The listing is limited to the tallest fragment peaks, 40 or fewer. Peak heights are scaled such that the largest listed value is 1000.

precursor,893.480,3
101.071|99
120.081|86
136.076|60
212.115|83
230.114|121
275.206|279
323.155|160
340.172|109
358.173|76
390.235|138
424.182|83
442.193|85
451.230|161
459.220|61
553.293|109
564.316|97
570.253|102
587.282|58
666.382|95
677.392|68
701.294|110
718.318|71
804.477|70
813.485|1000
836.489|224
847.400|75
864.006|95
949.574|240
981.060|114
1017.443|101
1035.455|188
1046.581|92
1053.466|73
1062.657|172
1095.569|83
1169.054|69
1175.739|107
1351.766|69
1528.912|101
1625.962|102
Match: QTQTQMFSTPPQQLILGIIYN[Deamidated]KK - 99%
PTMs: deamidation on N21
Residues whose order the peaks leave open: Q1-T2, F7-S8, P11-Q13, G17-I18
Assigned peaks:
| m/z | ion |
|---|---|
| 275.206 | y2 |
| 390.235 | y3 |
| 553.293 | y4 |
| 666.382 | y5 |
| 836.489 | y7 |
| 949.574 | y8 |
| 1062.657 | y9 |
| 1175.739 | y10 |
| 1528.912 | y13 |
| 1625.962 | y14 |
| 813.485 | y14 2+ |
| 864.006 | y15 2+ |
| 981.060 | y17 2+ |
| 1046.581 | y18 2+ |
| 230.114 | b2 |
| 358.173 | b3 |
| 459.220 | b4 |
| 587.282 | b5 |
| 718.318 | b6 |
| 1053.466 | b9 |
| 442.193 | b4-NH3 |
| 570.253 | b5-NH3 |
| 701.294 | b6-NH3 |
| 1035.455 | b9-H2O |
| 101.071 | a1 |
| 451.230 | int(PPQQ) |
| 564.316 | int(PPQQL) |
| 120.081 | Imm-F |
| 136.076 | Imm-Y |

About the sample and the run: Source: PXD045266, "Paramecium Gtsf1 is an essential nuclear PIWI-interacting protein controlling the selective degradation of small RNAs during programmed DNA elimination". Sample: Paramecium triaurelia. Anti-FLAG M2 agarose IP of whole-cell lysates; on-bead TCEP/MMTS reduction-alkylation and trypsin digestion; nano-LC RP-18 (0-35% ACN, 160 min) on an Orbitrap Elite with data-dependent MS/MS; label-free quantification. Experimental condition: strain: 51; material: whole cells; time: about 1.5 h before onset of autogamy; extract: anti-FLAG immunoprecipitation. The digesting enzyme was trypsin. The measurements were made on LTQ Orbitrap Elite.